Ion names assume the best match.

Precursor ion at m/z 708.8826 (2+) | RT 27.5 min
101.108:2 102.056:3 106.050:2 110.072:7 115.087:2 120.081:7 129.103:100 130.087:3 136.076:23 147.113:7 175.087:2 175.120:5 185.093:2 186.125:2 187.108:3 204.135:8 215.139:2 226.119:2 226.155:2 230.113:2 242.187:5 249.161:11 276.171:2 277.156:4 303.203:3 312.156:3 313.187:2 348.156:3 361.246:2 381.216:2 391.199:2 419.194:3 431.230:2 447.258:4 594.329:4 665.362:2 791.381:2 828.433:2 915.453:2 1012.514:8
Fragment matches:
147.113 → y1 +K
204.135 → y2 +G
303.203 → y3 +V
447.258 → y5 +GS
594.329 → y6 +F
665.362 → y7 +A
828.433 → y8 +Y
915.453 → y9 +S
1012.514 → y10 +P
277.156 → b2 +YL
129.103 → y1-18
130.087 → y1-17
186.125 → y2-18
187.108 → y2-17
249.161 → a2
313.187 → int(KPS)
348.156 → int(PSY)
391.199 → int(FGSV)
419.194 → int(PSYA)
101.108 → Imm-K
120.081 → Imm-F
136.076 → Imm-Y
Best match: YLKPSYAFGSVGK (confident)
Mass error: +4.1 ppm; Protein match: Peptidyl-prolyl cis-trans isomerase FKBP4 (FKBP4, Q02790); Location: 220-232; Protein's organism: Homo sapiens; Precursor neutral mass: 1415.751 Da; Residues whose order the peaks leave open: Y1-L2, G9-S10

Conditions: The sample was prepared from Homo sapiens. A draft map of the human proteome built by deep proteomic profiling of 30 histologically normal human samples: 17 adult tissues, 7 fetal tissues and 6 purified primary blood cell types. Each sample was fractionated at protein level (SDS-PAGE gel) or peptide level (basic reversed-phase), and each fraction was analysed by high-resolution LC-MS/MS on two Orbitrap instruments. The method of fragmentation was HCD.